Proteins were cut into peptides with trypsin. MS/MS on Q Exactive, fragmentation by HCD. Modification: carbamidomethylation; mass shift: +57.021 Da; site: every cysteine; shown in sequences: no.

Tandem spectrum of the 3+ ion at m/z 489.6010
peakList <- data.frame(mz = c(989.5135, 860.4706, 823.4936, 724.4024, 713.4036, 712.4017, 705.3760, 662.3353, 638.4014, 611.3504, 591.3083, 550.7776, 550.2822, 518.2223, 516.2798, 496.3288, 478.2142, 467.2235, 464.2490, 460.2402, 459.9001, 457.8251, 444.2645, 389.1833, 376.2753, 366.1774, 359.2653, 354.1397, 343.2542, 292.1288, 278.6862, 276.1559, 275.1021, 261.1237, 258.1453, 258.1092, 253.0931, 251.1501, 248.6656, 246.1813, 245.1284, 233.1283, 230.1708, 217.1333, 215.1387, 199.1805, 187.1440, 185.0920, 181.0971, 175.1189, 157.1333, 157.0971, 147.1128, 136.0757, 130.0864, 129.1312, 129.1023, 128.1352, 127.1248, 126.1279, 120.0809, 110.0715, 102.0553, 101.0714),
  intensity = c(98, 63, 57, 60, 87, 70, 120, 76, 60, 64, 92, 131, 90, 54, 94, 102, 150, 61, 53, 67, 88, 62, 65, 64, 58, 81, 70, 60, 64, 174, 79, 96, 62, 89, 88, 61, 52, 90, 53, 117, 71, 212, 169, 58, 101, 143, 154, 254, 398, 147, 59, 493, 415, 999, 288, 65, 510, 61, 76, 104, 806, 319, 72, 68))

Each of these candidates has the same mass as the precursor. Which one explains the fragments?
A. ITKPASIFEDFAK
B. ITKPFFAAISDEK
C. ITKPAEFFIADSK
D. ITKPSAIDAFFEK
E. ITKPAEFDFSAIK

ITKPFFAAISDEK, option B.

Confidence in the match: 0.99
Matched peaks: imm(E) at 102.0553, imm(F) at 120.0809, y(1)-H2O at 129.1023, y(1)-NH3 at 130.0864, y(1) at 147.1128, a(2) at 187.1440, b(2) at 215.1387, y(2)-H2O at 258.1453, y(2) at 276.1559, y(4) at 478.2142, y(6) at 662.3353